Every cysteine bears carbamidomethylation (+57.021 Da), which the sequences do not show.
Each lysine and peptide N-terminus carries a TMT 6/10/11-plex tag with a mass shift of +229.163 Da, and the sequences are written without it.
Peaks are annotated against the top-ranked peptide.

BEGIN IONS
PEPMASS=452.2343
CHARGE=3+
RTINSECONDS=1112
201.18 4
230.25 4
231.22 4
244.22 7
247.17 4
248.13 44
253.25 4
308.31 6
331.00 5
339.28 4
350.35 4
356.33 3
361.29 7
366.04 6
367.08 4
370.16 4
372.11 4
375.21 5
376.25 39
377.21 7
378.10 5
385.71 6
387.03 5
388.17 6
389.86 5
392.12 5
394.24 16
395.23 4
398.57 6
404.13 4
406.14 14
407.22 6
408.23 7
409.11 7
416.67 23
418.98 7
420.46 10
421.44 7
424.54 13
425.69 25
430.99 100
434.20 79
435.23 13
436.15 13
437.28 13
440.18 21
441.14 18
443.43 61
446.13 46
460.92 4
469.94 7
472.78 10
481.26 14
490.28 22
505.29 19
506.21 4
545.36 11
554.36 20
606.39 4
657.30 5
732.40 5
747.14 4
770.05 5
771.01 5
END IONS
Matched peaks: 376.25 is y1, 377.21 is y1 M+1, 425.69 is b5^2+ or y5^2+, 446.13 is precursor-H2O^3+, 481.26 is b6-H2O^2+, 505.29 is y2
Candidates, best first: {"EM[Oxidation]TNEEK": "medium"}

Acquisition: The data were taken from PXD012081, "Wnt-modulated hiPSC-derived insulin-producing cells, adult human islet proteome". Sample species: Homo sapiens. Recorded for this sample: run type: fraction series; material: hiPSC-derived pancreatic endocrine cells and adult pancreatic islets (mixed in TMT pool); extract: basic pH reversed-phase peptide fraction. Proteins were subjected to digestion with trypsin. Instrument: Orbitrap Fusion, CID. MS2 resolution: low (0.5 m/z tolerance).